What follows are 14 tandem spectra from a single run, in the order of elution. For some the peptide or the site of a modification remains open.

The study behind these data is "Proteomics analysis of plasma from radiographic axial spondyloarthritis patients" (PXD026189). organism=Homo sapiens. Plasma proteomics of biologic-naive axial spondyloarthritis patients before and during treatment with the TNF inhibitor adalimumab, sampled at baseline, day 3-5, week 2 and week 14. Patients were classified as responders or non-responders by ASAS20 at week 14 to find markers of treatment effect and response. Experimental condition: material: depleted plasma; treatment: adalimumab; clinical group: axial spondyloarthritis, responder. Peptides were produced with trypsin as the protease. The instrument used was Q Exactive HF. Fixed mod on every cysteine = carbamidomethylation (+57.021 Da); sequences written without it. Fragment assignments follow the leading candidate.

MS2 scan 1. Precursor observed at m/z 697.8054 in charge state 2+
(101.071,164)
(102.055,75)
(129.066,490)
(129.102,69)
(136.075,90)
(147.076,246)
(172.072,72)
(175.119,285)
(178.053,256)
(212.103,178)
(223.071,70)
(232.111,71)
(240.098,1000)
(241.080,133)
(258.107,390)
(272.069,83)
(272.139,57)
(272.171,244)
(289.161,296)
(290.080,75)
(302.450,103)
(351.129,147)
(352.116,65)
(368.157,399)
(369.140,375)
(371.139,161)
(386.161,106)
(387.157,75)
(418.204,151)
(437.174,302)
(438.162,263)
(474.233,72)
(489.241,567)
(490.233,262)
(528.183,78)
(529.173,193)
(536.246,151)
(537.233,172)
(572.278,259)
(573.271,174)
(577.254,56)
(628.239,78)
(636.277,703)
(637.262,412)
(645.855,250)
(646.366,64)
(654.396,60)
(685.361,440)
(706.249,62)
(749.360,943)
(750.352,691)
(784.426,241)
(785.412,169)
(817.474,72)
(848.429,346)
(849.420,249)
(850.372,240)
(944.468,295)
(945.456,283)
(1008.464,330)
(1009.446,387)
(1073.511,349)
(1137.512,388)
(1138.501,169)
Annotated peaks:
y1+: 175.119
y2+: 289.161
y3+: 418.204
y4+: 489.241
y5+: 636.277
y6+: 749.360
y7+: 848.429
y8+: 1008.464
b2+: 258.107
y5-CH4SO+: 572.278
y6-CH4SO+: 685.361
y7-CH4SO+: 784.426
b2-H2O+: 240.098
b2-NH3+: 241.080
b3-H2O+: 369.140
b4-H2O+: 529.173
b5-H2O+: 628.239
a1+: 102.055
internal-Q[Deamidated]C: 290.080
Imm-Q: 101.071
Plausible peptides:
- EQQ[Deamidated]CVIM[Oxidation]AENR | highly likely
Error: -0.3 ppm; Explained intensity: 45%

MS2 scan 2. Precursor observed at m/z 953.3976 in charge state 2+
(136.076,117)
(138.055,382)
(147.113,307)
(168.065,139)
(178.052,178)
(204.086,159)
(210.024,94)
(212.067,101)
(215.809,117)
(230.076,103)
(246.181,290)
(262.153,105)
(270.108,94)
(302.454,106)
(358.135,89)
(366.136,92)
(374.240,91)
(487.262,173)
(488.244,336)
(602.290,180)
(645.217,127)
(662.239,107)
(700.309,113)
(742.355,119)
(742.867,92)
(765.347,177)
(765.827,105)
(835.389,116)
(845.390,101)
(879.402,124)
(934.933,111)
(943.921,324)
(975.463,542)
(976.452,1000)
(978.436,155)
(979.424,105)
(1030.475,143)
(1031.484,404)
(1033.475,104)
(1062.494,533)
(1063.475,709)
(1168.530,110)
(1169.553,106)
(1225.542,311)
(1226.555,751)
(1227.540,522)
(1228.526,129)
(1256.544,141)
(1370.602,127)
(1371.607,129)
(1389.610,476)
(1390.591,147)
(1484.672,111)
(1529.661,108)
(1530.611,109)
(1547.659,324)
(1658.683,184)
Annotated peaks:
y2+: 262.153
y4+: 488.244
y5+: 602.290
y6+: 765.347
y7+: 879.402
y8+: 976.452
y9+: 1063.475
y10+: 1226.555
y11+: 1389.610
y13+: 1547.659
b2+: 230.076
y11-H2O+: 1371.607
y13-H2O+: 1529.661
y13-NH3++: 765.827
y14-H2O+: 1658.683
b2-H2O+: 212.067
b6-H2O+: 662.239
Imm-Y: 136.076
Plausible peptides:
- NN[Deamidated]EGTYYSPNYNPQ[Deamidated]SR | less likely
- NN[Deamidated]EGTYYSPNYN[Deamidated]PQSR | less likely
- N[Deamidated]NEGTYYSPNYNPQ[Deamidated]SR | less likely
- N[Deamidated]NEGTYYSPNYN[Deamidated]PQSR | less likely
Too few site-determining ions to place the modification firmly.

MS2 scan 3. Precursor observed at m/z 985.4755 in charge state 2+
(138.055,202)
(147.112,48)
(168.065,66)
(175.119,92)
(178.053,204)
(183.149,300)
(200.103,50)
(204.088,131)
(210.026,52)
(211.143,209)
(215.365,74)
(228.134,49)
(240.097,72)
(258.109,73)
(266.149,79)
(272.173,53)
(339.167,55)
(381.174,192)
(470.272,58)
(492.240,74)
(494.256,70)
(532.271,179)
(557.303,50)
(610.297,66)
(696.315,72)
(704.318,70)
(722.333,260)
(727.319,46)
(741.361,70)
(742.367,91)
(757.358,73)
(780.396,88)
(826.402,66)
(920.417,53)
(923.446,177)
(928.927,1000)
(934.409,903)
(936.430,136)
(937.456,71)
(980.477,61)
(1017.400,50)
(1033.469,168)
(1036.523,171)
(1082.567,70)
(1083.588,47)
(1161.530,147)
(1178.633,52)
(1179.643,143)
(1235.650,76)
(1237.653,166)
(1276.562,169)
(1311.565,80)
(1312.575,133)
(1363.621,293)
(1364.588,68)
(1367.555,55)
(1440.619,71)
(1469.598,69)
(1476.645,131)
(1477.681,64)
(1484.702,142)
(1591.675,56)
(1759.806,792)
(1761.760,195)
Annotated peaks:
y1+: 175.119
y4+: 492.240
y6+: 722.333
y8+: 934.409
y9+: 1033.469
y10+: 1161.530
y11+: 1276.562
y12+: 1363.621
y16+: 1759.806
y17++: 928.927
b2+: 211.143
b5+: 494.256
b9+: 937.456
b10+: 1036.523
y6-H2O+: 704.318
y17-NH3++: 920.417
a2+: 183.149
internal-QV: 228.134
internal-PPA: 266.149
internal-PPAD: 381.174
Plausible peptides:
- IPPADLSDQVPDTESETR | almost certain
Error: +4.5 ppm; Explained intensity: 56%; Cleavage: one end was not made by the enzyme

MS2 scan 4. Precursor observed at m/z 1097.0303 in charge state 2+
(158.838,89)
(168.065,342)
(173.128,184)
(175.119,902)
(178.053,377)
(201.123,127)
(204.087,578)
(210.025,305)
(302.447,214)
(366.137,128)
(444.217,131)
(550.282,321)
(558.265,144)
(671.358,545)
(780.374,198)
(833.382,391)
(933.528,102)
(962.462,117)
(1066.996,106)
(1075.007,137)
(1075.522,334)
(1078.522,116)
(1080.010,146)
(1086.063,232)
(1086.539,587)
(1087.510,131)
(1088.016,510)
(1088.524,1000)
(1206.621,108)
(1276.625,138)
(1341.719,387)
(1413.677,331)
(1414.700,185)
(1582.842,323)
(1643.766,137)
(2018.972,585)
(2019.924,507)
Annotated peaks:
y1+: 175.119
y4+: 444.217
y5+: 558.265
y8+: 962.462
y11+: 1276.625
y12+: 1413.677
y14+: 1643.766
b5+: 550.282
b7+: 780.374
b18+: 2018.972
prec-H2O++: 1088.016
prec-NH3++: 1088.524
internal-IS-CO: 173.128
internal-IS: 201.123
Plausible peptides:
- LISVDTEHSNIYLQNGPDR, carrying a sodium ion in place of a proton (+21.982 Da) at an undetermined site | about even

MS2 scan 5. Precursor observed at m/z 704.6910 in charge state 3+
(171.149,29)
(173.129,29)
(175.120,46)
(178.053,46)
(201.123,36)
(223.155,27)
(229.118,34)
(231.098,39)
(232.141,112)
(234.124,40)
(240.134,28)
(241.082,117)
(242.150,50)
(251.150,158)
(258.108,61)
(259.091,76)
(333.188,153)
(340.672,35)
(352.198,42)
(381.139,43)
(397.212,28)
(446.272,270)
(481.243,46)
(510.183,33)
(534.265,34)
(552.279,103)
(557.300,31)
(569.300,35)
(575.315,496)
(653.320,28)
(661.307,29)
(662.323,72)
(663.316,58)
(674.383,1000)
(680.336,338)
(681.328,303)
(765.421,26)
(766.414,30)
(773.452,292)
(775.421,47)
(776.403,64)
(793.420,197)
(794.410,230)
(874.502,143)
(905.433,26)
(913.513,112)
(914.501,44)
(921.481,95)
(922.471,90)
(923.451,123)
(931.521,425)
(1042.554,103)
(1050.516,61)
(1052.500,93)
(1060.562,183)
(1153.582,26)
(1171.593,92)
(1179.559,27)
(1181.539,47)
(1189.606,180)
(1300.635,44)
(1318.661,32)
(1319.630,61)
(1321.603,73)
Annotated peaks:
y1+: 175.120
y2+: 232.141
y3+: 333.188
y4+: 446.272
y5+: 575.315
y6+: 674.383
y7+: 773.452
y8+: 874.502
y9+: 931.521
y10+: 1060.562
y11+: 1189.606
b2+: 251.150
b3+: 352.198
b4+: 481.243
b5+: 552.279
b6+: 680.336
b6++: 340.672
b7+: 793.420
b7++: 397.212
b8+: 922.471
y5-H2O+: 557.300
y9-H2O+: 913.513
y9-NH3+: 914.501
y10-H2O+: 1042.554
y11-H2O+: 1171.593
y12-H2O+: 1300.635
b5-H2O+: 534.265
b6-H2O+: 662.323
b6-NH3+: 663.316
b8-NH3+: 905.433
a2+: 223.155
a7+: 765.421
internal-TV-CO: 173.129
internal-TV: 201.123
internal-VE: 229.118
internal-TE: 231.098
internal-Q[Deamidated]E-H2O: 241.082
internal-QI: 242.150
internal-Q[Deamidated]E: 259.091
Plausible peptides:
- LHTEAQIQ[Deamidated]EEGTVVELTGR as its M+1 isotope | highly likely
Explained intensity: 76%

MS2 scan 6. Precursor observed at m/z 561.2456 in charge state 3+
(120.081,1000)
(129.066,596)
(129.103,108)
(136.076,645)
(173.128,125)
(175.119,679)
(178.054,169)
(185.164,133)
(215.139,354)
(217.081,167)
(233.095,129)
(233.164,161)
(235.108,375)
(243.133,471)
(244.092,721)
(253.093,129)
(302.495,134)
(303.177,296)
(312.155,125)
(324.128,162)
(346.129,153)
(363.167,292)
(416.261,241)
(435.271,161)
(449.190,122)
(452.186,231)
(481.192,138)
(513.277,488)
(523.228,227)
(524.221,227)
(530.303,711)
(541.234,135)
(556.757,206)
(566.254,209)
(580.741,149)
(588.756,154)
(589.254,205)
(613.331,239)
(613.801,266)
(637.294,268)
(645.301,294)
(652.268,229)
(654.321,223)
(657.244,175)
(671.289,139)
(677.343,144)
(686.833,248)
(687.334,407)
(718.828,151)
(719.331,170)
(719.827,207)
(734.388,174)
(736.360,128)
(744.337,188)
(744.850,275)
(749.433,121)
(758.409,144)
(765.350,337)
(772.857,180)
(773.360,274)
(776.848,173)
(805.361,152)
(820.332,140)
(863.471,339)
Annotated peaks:
y1+: 175.119
y2+: 303.177
y3+: 416.261
y4+: 530.303
y5+: 677.343
y11++: 719.827
b2+: 129.066
b3+: 244.092
b6+: 657.244
y4-NH3+: 513.277
y9-H2O++: 580.741
Imm-F: 120.081
Imm-Y: 136.076
Plausible peptides:
- AGDFLEANYM[Oxidation]NLQR with an aluminium ion in place of three protons (+23.958 Da); the site is not settled | highly likely

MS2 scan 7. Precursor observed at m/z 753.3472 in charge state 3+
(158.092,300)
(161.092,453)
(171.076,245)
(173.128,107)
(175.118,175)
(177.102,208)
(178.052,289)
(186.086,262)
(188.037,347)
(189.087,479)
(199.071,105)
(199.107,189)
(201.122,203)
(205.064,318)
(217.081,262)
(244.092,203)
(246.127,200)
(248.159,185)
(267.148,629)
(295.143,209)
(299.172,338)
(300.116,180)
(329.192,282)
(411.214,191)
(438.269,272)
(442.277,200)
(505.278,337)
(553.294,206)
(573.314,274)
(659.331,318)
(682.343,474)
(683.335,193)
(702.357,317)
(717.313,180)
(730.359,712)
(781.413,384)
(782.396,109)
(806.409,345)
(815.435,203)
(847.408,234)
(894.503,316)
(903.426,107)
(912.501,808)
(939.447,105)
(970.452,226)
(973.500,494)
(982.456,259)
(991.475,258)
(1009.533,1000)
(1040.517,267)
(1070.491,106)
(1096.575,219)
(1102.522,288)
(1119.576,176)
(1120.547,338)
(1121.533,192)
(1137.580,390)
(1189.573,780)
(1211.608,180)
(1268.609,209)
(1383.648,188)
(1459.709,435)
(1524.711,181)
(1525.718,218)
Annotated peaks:
y3+: 438.269
y4+: 553.294
y5+: 682.343
y6+: 781.413
y7+: 894.503
y8+: 1009.533
y9+: 1137.580
y10+: 1268.609
y16++: 970.452
b2+: 189.087
y9-H2O+: 1119.576
y9-NH3+: 1120.547
b2-H2O+: 171.076
b3-H2O+: 300.116
a2+: 161.092
Plausible peptides:
- TSQ[Deamidated]NSELNNMQDLVEDYKK as its M+1 isotope | about even
- TSQNSELNN[Deamidated]MQDLVEDYKK as its M+1 isotope | less likely

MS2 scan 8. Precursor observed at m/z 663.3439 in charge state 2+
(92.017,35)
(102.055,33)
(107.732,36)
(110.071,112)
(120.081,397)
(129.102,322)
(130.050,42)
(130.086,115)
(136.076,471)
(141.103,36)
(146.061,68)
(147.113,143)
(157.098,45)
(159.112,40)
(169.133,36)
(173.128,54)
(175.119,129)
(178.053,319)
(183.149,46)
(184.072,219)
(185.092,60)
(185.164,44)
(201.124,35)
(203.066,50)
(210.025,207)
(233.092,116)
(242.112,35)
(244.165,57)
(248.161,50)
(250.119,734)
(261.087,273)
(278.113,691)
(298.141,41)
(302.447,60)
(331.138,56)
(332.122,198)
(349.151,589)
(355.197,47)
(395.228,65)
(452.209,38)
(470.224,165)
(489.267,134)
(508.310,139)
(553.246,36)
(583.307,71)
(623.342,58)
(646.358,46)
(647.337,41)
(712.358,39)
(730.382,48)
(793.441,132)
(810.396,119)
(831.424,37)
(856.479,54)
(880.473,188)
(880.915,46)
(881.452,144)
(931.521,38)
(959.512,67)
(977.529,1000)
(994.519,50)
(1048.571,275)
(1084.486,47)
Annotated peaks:
y1+: 147.113
y2+: 248.161
y3+: 395.228
y4+: 508.310
y5+: 623.342
y7+: 793.441
y8+: 880.473
y9+: 977.529
y9++: 489.267
y10+: 1048.571
b2+: 278.113
b3+: 349.151
y1-H2O+: 129.102
y1-NH3+: 130.086
y9-H2O+: 959.512
b2-NH3+: 261.087
b3-H2O+: 331.138
b3-NH3+: 332.122
a2+: 250.119
internal-PS-CO: 157.098
internal-PS: 185.092
internal-PSG: 242.112
internal-PSGI: 355.197
internal-PSGID: 470.224
internal-PSGIDI: 583.307
Imm-F: 120.081
Imm-Y: 136.076
Plausible peptides:
- NYAPSGIDIFTK | almost certain
Error: +5.2 ppm; Explained intensity: 71%; Cleavage: one end was not made by the enzyme

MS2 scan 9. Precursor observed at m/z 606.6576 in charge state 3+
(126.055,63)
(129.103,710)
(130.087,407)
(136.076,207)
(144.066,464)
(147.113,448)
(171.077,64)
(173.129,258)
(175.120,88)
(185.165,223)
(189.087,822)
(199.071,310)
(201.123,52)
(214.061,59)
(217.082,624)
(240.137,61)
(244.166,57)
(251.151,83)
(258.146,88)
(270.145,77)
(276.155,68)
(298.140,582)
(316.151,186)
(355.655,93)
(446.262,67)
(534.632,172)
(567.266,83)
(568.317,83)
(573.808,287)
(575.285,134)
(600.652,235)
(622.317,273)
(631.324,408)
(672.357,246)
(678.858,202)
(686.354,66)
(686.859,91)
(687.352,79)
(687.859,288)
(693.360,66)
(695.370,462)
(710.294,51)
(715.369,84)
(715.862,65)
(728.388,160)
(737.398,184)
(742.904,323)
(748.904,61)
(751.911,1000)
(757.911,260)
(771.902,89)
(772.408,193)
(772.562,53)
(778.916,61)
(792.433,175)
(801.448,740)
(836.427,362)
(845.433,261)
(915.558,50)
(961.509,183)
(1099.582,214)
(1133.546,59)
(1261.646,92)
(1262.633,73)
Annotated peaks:
y1+: 147.113
y2+: 276.155
y4+: 446.262
y6+: 710.294
y6++: 355.655
y11+: 1261.646
y11++: 631.324
y12++: 695.370
y13++: 751.911
y14++: 801.448
y14+++: 534.632
y15+++: 568.317
b2+: 217.082
b3+: 316.151
b12++: 686.859
b13++: 715.369
b14++: 771.902
b15++: 836.427
y1-H2O+: 129.103
y1-NH3+: 130.087
y2-H2O+: 258.146
y11-H2O++: 622.317
y13-H2O++: 742.904
y14-H2O++: 792.433
b2-H2O+: 199.071
b3-H2O+: 298.140
a2+: 189.087
prec-H2O+++: 600.652
internal-TV-CO: 173.129
internal-TV: 201.123
Plausible peptides:
- DTVIKPLLVEPEGLEK and a calcium ion in place of two protons (+37.947 Da), position not fixed by the fragments | highly likely

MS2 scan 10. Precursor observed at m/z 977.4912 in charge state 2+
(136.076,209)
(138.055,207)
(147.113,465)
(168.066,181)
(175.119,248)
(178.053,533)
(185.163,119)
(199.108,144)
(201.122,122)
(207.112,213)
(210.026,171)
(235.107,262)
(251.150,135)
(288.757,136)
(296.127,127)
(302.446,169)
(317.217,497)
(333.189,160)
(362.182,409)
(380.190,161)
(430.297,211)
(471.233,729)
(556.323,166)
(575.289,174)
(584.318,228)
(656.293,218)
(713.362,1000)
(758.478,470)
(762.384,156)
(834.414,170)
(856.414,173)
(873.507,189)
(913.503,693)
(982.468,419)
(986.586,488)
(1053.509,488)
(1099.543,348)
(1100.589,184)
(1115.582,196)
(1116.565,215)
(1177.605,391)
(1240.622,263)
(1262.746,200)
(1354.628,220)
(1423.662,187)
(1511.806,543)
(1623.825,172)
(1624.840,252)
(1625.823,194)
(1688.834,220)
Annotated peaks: -
Plausible peptides: none found

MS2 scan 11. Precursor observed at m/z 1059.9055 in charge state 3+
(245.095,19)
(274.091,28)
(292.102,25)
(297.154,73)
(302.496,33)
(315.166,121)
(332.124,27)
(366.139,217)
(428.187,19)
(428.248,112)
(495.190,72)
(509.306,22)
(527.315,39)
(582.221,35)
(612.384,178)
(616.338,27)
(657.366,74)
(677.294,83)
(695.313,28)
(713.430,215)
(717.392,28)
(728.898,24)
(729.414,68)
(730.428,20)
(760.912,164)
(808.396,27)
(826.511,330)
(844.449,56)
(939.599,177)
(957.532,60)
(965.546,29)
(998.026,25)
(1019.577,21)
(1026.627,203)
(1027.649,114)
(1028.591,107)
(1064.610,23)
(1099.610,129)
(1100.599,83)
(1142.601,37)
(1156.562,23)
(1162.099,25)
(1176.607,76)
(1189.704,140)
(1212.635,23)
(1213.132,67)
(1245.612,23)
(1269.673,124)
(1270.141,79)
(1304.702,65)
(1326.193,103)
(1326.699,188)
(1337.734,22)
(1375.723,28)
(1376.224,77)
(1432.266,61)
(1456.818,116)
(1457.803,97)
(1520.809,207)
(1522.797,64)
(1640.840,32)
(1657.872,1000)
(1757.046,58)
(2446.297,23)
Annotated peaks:
y6+: 657.366
y10+: 1176.607
y11+: 1304.702
y13+: 1520.809
y13++: 760.912
y17++: 998.026
y20++: 1162.099
y21++: 1212.635
y22++: 1269.673
y23++: 1326.193
y24++: 1375.723
y25++: 1432.266
b3+: 315.166
b4+: 428.248
b5+: 527.315
b3-H2O+: 297.154
b5-H2O+: 509.306
b9-H2O+: 965.546
y23++ isotope: 1326.699
y24++ isotope: 1376.224
Plausible peptides:
- NTVLVLNTQSLVFVQ[Deamidated]TDKPMYKPGQTVR | more likely than not

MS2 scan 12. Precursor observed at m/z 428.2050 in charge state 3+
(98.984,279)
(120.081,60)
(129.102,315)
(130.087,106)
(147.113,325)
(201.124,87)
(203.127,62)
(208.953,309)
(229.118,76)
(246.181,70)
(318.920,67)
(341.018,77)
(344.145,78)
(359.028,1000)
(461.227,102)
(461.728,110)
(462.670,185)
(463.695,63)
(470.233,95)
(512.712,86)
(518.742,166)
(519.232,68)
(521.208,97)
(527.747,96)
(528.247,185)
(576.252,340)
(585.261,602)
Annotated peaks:
y1+: 147.113
y2+: 246.181
y7++: 470.233
y8++: 527.747
y9++: 585.261
b2+: 229.118
b3+: 344.145
y1-H2O+: 129.102
y1-NH3+: 130.087
y7-H2O++: 461.227
y8-H2O++: 518.742
y8-NH3++: 519.232
y9-H2O++: 576.252
a2+: 201.124
y7-H2O++ isotope: 461.728
Plausible peptides:
- IDDIWNLEVK with a calcium ion in place of two protons (+37.947 Da) (unlocalised) | highly likely

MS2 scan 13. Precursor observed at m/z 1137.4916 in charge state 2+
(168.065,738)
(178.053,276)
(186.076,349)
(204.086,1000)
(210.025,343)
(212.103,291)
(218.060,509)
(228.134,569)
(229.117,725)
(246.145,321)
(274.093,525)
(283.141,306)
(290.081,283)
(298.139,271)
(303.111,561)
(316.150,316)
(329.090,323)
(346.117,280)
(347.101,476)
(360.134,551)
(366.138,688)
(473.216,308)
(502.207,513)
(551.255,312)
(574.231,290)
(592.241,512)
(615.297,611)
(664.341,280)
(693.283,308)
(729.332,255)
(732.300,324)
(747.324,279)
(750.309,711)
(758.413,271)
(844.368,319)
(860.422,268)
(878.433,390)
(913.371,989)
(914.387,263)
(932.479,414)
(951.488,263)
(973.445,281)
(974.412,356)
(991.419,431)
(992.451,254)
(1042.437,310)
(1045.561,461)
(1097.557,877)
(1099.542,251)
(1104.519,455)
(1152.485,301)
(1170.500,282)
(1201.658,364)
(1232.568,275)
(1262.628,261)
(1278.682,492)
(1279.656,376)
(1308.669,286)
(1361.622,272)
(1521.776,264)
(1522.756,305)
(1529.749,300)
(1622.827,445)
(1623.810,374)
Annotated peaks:
y2+: 246.145
y5+: 592.241
y6+: 693.283
y7+: 750.309
y8+: 913.371
b3+: 303.111
b5+: 502.207
b6+: 615.297
b7+: 729.332
b8+: 844.368
b9+: 991.419
b10+: 1104.519
b11+: 1232.568
b12+: 1361.622
y2-H2O+: 228.134
y2-NH3+: 229.117
y7-H2O+: 732.300
y10-H2O+: 1152.485
b9-NH3+: 974.412
internal-GCQ: 346.117
internal-Q[Deamidated]GC: 347.101
internal-CAQ: 360.134
internal-CAQL: 473.216
Plausible peptides:
- AACAQLNDFLQEYGTQ[Deamidated]GCQV | almost certain
Error: -1.9 ppm; Explained intensity: 40%

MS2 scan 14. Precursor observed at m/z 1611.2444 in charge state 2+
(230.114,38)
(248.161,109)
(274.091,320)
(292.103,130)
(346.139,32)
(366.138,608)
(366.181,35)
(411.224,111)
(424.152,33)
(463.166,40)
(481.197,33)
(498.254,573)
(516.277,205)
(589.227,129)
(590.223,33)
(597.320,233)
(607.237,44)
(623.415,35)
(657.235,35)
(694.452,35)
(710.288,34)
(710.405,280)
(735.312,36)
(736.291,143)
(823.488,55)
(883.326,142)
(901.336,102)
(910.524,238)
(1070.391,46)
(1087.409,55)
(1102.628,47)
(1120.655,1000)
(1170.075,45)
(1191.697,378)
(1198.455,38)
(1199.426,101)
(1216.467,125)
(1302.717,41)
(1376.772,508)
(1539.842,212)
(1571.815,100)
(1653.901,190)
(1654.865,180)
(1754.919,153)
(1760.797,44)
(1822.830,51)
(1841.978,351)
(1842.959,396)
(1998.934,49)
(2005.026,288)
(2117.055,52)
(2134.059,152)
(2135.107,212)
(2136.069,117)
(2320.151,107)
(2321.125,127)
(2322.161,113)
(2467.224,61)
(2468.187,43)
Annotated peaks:
y2+: 248.161
y3+: 411.224
y4+: 498.254
y5+: 597.320
y6+: 710.405
y7+: 823.488
y8+: 910.524
y10+: 1120.655
y11+: 1191.697
y13+: 1376.772
y14+: 1539.842
y15+: 1653.901
y16+: 1754.919
y17+: 1841.978
y18+: 2005.026
y19+: 2134.059
y20+: 2320.151
y21+: 2467.224
b5+: 607.237
b7+: 901.336
b8+: 1087.409
b9+: 1216.467
y12-NH3+: 1302.717
y19-NH3+: 2117.055
b3-H2O+: 346.139
b5-H2O+: 589.227
b6-H2O+: 736.291
b7-H2O+: 883.326
b8-NH3+: 1070.391
b9-H2O+: 1198.455
b9-NH3+: 1199.426
internal-M[Oxidation]WE: 463.166
internal-PLSLLV: 623.415
Plausible peptides:
- EYAN[Deamidated]QFM[Oxidation]WEYSTNYGQAPLSLLVSYTK as its M+1 isotope | more likely than not
- EYANQ[Deamidated]FM[Oxidation]WEYSTNYGQAPLSLLVSYTK as its M+1 isotope | less likely